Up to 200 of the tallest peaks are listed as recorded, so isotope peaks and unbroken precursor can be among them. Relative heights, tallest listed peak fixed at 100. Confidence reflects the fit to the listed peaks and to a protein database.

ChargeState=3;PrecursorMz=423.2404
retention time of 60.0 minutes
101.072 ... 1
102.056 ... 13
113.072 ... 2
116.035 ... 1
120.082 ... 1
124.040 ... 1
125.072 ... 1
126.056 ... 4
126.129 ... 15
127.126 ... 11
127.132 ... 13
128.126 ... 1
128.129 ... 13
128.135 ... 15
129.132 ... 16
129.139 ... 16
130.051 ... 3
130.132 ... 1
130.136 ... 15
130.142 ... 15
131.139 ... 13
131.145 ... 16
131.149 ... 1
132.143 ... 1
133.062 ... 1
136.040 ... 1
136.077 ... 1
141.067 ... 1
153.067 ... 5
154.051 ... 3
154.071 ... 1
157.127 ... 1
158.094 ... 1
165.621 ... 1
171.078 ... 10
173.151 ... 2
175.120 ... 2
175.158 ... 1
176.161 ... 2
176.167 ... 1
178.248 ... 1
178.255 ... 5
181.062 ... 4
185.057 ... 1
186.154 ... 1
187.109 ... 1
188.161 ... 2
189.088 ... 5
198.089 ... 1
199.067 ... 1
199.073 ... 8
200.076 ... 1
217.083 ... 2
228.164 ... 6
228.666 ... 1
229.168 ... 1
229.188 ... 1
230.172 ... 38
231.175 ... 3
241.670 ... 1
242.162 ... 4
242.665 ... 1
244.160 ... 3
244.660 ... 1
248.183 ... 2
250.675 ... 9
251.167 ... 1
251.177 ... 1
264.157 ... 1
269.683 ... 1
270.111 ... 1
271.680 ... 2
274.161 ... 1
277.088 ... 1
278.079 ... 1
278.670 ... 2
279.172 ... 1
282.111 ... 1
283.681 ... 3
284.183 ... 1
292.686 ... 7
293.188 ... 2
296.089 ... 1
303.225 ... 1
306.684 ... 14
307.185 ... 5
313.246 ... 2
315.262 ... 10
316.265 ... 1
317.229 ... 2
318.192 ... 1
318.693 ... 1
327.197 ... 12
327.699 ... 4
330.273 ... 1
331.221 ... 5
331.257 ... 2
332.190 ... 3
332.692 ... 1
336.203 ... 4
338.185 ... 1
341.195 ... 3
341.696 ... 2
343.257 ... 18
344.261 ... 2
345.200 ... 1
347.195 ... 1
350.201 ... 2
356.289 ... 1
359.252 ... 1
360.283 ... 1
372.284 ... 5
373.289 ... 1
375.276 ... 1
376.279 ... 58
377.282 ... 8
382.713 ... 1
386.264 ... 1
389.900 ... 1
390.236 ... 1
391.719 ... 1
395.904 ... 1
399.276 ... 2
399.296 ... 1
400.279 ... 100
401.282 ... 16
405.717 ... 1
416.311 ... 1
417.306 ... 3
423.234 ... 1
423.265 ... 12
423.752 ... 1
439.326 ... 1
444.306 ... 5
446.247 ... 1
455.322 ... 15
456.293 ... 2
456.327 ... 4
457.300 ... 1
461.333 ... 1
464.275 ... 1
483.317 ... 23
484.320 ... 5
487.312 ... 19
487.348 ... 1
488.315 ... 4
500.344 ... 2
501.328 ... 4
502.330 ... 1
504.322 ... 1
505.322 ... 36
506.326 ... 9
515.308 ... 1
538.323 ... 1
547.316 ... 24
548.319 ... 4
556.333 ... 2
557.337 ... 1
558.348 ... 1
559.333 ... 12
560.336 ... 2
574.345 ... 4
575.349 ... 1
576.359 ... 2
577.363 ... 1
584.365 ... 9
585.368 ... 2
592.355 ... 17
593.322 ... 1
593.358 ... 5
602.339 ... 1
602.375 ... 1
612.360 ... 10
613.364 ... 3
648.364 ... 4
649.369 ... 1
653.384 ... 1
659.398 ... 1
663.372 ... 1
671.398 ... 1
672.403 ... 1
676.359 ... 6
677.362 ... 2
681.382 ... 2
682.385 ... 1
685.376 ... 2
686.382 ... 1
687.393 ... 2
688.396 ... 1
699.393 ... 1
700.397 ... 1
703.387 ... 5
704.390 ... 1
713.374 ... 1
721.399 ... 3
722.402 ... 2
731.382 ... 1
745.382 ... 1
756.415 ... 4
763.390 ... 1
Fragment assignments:
* 376.279 = y1
* 505.322 = y2
* 592.355 = y3
* 721.399 = y4
* 343.257 = b1
* 400.279 = b2
* 547.316 = b3
* 676.359 = b4
* 763.390 = b5
* 359.252 = y1-NH3
* 487.312 = y2-H2O
* 244.160 = y2-H2O++
* 574.345 = y3-H2O
* 703.387 = y4-H2O
* 483.317 = b3-CH4SO
* 612.360 = b4-CH4SO
* 699.393 = b5-CH4SO
* 745.382 = b5-H2O
* 315.262 = a1
* 372.284 = a2
* 648.364 = a4
* 189.088 = ES-CO internal
* 199.073 = ES-H2O internal
* 217.083 = ES internal
* 277.088 = M(ox)E internal
* 102.056 = E immonium
* 230.172 = cleaved tag
* 126.129 = tag reporter
* 127.126 = tag reporter
* 127.132 = tag reporter
* 128.126 = tag reporter
* 128.129 = tag reporter
* 128.135 = tag reporter
* 129.132 = tag reporter
* 129.139 = tag reporter
* 130.132 = tag reporter
* 130.136 = tag reporter
* 130.142 = tag reporter
* 131.139 = tag reporter
* 131.145 = tag reporter
* 131.149 = tag reporter
* 132.143 = tag reporter isotope
* 200.076 = ES-H2O internal isotope
* 231.175 = cleaved tag isotope
* 244.660 = y2-H2O++ isotope
* 316.265 = a1 isotope
* 344.261 = b1 isotope
* 373.289 = a2 isotope
* 377.282 = y1 isotope
* 401.282 = b2 isotope
* 484.320 = b3-CH4SO isotope
* 488.315 = y2-H2O isotope
* 506.326 = y2 isotope
* 548.319 = b3 isotope
* 575.349 = y3-H2O isotope
* 593.358 = y3 isotope
* 613.364 = b4-CH4SO isotope
* 649.369 = a4 isotope
* 677.362 = b4 isotope
* 700.397 = b5-CH4SO isotope
* 704.390 = y4-H2O isotope
* 722.402 = y4 isotope
Rank 1: (tmt)-LGM(ox)ESEK(tmt) (very high, 99%)
PTMs: a TMT 6/10/11-plex tag on the N-terminus, oxidation on M3 and a TMT 6/10/11-plex tag on K7 | Elemental formula: C48[13C]8H96N10[15N]2O18S | Calculated monoisotopic mass: 1266.6895 Da | Explained intensity: 69% | From protein: Glycine--tRNA ligase beta subunit (glyS, B8FUJ0) | Residues: 376-382 | Measured neutral mass: 1266.699 Da

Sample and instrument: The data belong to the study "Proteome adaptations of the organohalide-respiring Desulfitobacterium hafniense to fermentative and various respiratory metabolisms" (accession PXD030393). Sample organism: Desulfitobacterium hafniense DCB-2. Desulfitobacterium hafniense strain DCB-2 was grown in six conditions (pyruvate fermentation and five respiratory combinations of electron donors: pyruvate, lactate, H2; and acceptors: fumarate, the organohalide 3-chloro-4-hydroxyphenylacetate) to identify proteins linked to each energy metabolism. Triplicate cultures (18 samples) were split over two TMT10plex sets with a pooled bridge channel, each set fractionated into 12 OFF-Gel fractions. Sample details: strain: DCB-2; material: cells; extract: OFF-Gel peptide fraction; fraction: 02. The digesting enzyme was trypsin. The instrument was Orbitrap Fusion Lumos, and the fragmentation method was HCD.